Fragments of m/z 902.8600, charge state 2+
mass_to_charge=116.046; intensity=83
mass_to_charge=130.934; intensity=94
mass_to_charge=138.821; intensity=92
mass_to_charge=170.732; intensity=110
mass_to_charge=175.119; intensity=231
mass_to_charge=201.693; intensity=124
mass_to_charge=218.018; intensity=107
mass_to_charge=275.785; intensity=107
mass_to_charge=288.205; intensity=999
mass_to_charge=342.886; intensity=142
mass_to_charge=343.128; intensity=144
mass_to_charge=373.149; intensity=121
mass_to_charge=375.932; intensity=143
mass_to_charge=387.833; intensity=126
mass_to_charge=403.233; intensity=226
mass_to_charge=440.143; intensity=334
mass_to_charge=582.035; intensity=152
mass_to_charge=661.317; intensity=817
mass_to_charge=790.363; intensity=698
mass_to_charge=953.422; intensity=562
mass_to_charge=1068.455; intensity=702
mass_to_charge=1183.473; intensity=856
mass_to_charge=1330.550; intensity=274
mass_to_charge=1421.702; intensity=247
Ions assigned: 175.119 y1, 288.205 y2, 403.233 y3, 661.317 y5, 790.363 y6, 953.422 y7, 1068.455 y8, 1183.473 y9, 1330.550 y10, 343.128 b4-H2O
Leading candidate: GDTSNFDDYEEEDIR [99%]
Calculated mass: 1803.7071 Da
Mass error: -0.9 ppm
Intensity explained: 74%
Cleavages seen: 9 of 14
Protein match: cAMP-dependent protein kinase catalytic subunit beta (PRKACB, P22694)
Protein's organism: Homo sapiens
Measured neutral mass: 1803.705 Da

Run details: Sample source (organism): Homo sapiens. The peptide ions were fragmented by HCD.